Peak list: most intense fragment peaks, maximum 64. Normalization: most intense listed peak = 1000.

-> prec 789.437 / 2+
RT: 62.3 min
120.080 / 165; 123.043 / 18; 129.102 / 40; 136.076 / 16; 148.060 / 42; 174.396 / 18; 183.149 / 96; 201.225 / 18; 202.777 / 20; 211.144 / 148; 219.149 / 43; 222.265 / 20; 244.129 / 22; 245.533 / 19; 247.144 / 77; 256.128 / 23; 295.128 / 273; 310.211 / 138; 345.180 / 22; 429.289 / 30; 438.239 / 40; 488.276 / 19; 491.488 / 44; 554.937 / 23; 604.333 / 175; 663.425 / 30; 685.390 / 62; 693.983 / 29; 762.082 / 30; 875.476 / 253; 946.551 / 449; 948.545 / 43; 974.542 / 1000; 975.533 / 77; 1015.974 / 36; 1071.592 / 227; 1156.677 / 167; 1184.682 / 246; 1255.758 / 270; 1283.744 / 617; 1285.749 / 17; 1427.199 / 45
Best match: RIFVGSSQVPIVFE (high)
Modified residues: none | Formula: C74H116N18O20 | Bonds covered: 6 of 13 | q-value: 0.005 | From protein: Nidogen-1 (NID1, P14543) | Residues: 441-454 | Protein's organism: Homo sapiens | Precursor neutral mass: 1576.859 Da | Stretches of unproven order: R1-Q8
Assignments:
m/z 120.080: immonium F
m/z 148.060: y1
m/z 183.149: int(PI-CO)
m/z 211.144: int(PI)
m/z 219.149: int(FV-CO)
m/z 244.129: int(VGS)
m/z 247.144: int(FV)
m/z 295.128: y2
m/z 310.211: int(VPI)
m/z 438.239: b8^2
m/z 604.333: y5
m/z 685.390: y6-H2O
m/z 875.476: b8
m/z 946.551: a9
m/z 974.542: b9
m/z 1071.592: b10
m/z 1156.677: a11
m/z 1184.682: b11
m/z 1255.758: a12
m/z 1283.744: b12

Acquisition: Taxon: Homo sapiens. Recorded for this sample: strain: C1R.B*07:02; material: B-lymphoblastoid cells; genotype: transfected with HLA-B*07:02; treatment: uninfected; extract: HLA class I peptides immunopurified with W6/32 antibody; fraction: pool 9. The experiment did not involve protease digestion of the sample. Mass spectrometer used: Q Exactive.